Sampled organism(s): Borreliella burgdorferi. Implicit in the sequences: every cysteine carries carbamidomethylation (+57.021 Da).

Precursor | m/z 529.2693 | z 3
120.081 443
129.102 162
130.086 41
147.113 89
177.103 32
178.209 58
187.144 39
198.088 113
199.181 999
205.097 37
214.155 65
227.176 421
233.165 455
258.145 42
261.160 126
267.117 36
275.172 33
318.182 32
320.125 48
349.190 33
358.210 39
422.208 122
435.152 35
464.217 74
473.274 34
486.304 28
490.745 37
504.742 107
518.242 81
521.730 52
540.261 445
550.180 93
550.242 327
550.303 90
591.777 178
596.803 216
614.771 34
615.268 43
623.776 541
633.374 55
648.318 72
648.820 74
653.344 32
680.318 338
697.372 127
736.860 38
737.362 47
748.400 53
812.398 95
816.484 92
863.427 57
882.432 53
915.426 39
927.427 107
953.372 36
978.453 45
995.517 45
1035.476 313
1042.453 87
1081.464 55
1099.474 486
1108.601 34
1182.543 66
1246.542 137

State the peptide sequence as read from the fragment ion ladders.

Precursor neutral mass is 1584.786 Da (m/z 529.2693, charge state 3+).

y ions: C-terminus first, starting mass water plus a proton (19.018):
y1 147.113: +128.095 = K
y2 275.172: +128.059 = Q
y3 422.208: +147.036 = M(+15.99)
y4 550.303: +128.095 = K
y5 697.372: +147.069 = F
y6 812.398: +115.026 = D
y7 927.427: +115.029 = D
y8 1042.453: +115.026 = D
y9 1099.474: +57.021 = G
y10 1246.542: +147.068 = F
Difference between MH+ and the last y ion: 339.25 = residues left unassigned

Together the steps give [339.25 Da]FGDDDFKM(+15.99)QK, with each open stretch written as its mass.

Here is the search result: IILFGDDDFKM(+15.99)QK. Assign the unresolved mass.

339.25 Da is IIL, whose residues add up to 339.252.
Whole peptide: calculated 1584.786 Da, measured 1584.786.

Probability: 99%
Peak annotations:
| m/z | ion |
|---|---|
| 199.181 | a_2 |
| 623.776 | y_10++ |
| 1099.474 | y_9 |
| 233.165 | int(LF-CO) |
| 120.081 | F immonium |
| 227.176 | b_2 |
| 680.318 | y_11++ |
| 550.242 | y_9++ |
| 1035.476 | y_9-CH4SO |
| 591.777 | y_10-CH4SO++ |
| 129.102 | y_1-H2O |
| 1246.542 | y_10 |
| 697.372 | y_5 |
| 261.160 | int(LF) |
| 422.208 | y_3 |
| 927.427 | y_7 |
| 812.398 | y_6 |
| 550.303 | y_4 |
| 147.113 | y_1 |
| 1042.453 | y_8 |
| 518.242 | y_9-CH4SO++ |
| 464.217 | y_7++ |
| 648.820 | y_11-CH4SO++ M+1 |
| 648.318 | y_11-CH4SO++ |
| 1182.543 | y_10-CH4SO |
| 863.427 | y_7-CH4SO |
| 1081.464 | y_9-H2O |
| 633.374 | y_5-CH4SO |
| 748.400 | y_6-CH4SO |
| 521.730 | y_8++ |
| 320.125 | int(FGD) |
| 737.362 | y_12++ M+1 |
| 978.453 | y_8-CH4SO |
| 615.268 | y_10-NH3++ |
| 258.145 | y_2-NH3 |
| 130.086 | y_1-NH3 |
| 358.210 | y_3-CH4SO |
| 736.860 | y_12++ |
| 205.097 | int(FG) |
| 435.152 | int(FGDD) |
| 614.771 | y_10-H2O++ |
| 349.190 | y_5++ |
| 275.172 | y_2 |
| 177.103 | int(FG-CO) |
| 318.182 | int(LFG) |
| 486.304 | y_4-CH4SO |